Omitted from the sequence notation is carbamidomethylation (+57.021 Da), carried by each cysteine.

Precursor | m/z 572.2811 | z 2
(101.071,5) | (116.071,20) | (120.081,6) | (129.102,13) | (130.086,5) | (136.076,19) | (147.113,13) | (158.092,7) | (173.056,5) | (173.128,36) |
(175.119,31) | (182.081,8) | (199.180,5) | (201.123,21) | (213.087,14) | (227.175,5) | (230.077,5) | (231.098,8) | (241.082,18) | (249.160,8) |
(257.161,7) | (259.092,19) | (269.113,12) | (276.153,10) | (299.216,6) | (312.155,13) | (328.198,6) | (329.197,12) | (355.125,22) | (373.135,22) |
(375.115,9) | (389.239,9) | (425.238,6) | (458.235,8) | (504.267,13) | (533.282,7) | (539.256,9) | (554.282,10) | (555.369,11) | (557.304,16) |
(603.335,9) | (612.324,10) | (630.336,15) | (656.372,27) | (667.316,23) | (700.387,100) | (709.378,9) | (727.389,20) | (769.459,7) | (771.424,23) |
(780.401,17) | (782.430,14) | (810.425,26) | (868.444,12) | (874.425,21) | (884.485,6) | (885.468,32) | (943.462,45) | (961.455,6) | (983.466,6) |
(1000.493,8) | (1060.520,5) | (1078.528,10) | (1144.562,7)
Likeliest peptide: DGSDIVVEGPR (0.85)
Molecular formula: C47H78N14O19
Backbone bonds with an ion: 8 of 10
Measured neutral mass: 1142.548 Da
Matched peaks:
y1: 175.119
y6: 656.372
y5: 557.304
y3: 329.197
b4: 375.115
y4: 458.235
y7: 769.459
y1-NH3: 158.092
y8: 884.485
b2: 173.056

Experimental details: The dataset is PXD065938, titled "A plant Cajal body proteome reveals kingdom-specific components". In terms of species, the sample is from Nicotiana benthamiana. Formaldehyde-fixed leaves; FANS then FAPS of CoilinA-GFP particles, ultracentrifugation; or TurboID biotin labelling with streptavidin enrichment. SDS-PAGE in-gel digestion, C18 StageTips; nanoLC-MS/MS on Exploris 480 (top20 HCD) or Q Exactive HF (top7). Sample details: material: leaf nuclear fractions and isolated Cajal bodies; extract: fluorescence-activated sorted nuclei and particles, crosslink reversed; method: label-free, Orbitrap Exploris 480, top20 HCD; pooled peak list. The proteins had been digested by trypsin. These are deconvoluted peaks, so an ion of higher charge, the precursor included, can appear at its 1+ m/z.